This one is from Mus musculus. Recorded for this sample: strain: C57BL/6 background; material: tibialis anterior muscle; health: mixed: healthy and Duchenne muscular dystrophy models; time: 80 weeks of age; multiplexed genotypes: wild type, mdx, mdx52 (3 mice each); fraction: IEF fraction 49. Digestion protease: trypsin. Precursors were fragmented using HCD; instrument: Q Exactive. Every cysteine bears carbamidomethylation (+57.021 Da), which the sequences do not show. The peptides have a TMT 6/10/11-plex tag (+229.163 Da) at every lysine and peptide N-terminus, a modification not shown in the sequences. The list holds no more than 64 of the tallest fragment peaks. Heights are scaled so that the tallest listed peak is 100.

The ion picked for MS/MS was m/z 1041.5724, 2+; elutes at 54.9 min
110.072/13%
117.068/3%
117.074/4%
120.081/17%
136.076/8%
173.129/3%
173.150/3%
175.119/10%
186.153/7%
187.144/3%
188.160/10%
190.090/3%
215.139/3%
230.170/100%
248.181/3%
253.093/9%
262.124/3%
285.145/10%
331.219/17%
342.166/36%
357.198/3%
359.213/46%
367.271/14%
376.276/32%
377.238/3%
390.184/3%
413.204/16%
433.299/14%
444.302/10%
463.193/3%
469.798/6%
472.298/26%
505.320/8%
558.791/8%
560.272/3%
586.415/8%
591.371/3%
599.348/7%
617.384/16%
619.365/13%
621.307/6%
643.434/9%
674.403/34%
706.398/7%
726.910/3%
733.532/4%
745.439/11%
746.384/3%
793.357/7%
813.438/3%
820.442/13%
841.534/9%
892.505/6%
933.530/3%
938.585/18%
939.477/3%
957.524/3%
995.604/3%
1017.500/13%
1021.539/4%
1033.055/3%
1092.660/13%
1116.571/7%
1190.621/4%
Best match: ELFSNLQEFAGPSGK
Confidence: 0.99
Calculated monoisotopic mass: 2081.1199 Da; Precursor mass error: +5.0 ppm; Matched intensity: 54%
Matched peaks: 376.276 y1; 433.299 y2; 617.384 y4; 674.403 y5; 745.439 y6; 892.505 y7; 359.213 b1; 472.298 b2; 619.365 b3; 706.398 b4; 820.442 b5; 933.530 b6; 1190.621 b8; 331.219 a1; 444.302 a2; 591.371 a3; 1033.055 prec-NH3²⁺; 120.081 imm. F; 230.170 tag ion